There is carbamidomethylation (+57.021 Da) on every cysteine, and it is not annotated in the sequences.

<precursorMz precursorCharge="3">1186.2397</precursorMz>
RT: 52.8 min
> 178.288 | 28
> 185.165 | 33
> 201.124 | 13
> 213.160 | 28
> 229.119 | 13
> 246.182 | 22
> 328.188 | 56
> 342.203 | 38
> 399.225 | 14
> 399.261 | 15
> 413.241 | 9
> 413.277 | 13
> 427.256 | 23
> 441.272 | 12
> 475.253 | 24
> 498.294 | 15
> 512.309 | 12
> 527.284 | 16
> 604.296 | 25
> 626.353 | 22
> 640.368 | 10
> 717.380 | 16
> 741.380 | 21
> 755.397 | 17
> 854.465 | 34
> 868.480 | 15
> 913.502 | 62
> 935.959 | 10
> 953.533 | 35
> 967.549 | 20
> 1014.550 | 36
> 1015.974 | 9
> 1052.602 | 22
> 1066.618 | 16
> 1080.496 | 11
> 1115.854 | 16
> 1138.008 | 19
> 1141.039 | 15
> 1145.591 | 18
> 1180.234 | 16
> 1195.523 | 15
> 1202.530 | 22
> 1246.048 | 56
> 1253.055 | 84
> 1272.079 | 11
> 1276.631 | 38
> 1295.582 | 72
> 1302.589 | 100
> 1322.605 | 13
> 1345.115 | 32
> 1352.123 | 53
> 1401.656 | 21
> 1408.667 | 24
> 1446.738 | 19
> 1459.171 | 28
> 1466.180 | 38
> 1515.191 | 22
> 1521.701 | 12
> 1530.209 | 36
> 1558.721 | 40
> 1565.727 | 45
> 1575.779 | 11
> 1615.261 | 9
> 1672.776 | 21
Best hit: none found

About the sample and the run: The sample was prepared from Escherichia coli. Sample details: fraction: peptide SEC fraction 5. The digest was prepared with trypsin. The instrument was Orbitrap Fusion Lumos, and the fragmentation method was HCD.